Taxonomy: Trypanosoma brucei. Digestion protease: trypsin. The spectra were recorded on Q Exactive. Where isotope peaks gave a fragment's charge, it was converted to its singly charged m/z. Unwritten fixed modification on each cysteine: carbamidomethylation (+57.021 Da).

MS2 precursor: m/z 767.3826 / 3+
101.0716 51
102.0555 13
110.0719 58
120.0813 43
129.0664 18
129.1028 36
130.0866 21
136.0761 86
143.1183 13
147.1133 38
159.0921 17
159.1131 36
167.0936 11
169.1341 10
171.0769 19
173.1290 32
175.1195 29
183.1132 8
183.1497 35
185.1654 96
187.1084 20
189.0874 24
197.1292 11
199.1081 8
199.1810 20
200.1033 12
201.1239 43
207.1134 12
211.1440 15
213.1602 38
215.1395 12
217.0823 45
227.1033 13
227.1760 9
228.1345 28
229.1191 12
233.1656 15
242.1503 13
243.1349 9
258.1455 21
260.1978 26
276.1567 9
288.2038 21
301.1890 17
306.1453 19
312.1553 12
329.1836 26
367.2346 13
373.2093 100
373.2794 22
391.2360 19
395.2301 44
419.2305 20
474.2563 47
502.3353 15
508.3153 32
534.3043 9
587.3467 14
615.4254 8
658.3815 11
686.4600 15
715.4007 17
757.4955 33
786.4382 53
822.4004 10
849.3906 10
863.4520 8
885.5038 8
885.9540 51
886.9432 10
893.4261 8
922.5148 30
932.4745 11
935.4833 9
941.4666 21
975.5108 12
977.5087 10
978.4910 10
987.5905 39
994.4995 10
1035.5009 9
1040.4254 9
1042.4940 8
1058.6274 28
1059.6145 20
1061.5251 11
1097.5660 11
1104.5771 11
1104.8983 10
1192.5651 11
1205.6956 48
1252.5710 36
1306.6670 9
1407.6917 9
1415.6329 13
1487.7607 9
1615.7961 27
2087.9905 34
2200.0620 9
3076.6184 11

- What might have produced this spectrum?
  VLEDDIHATEEYVAQLTPEK (high, 99%)

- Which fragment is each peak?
  101.0716 (Imm-Q) | 102.0555 (Imm-E) | 110.0719 (Imm-H) | 129.1028 (y1-H2O) | 130.0866 (y1-NH3) | 136.0761 (Imm-Y) | 147.1133 (y1) | 185.1654 (a2) | 187.1084 (y3(2+)) | 213.1602 (b2) | 229.1191 (y4-NH3(2+)) | 258.1455 (y2-H2O) | 276.1567 (y2) | 373.2093 (y3) | 474.2563 (y4) | 587.3467 (y5) | 715.4007 (y6) | 786.4382 (y7) | 822.4004 (b7) | 885.5038 (y8) | 994.4995 (b9) | 1035.5009 (y18-H2O(2+)) | 1252.5710 (b11) | 1306.6670 (y11) | 1407.6917 (y12) | 1415.6329 (b12) | 1615.7961 (y14) | 2087.9905 (y18)

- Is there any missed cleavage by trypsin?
  None present.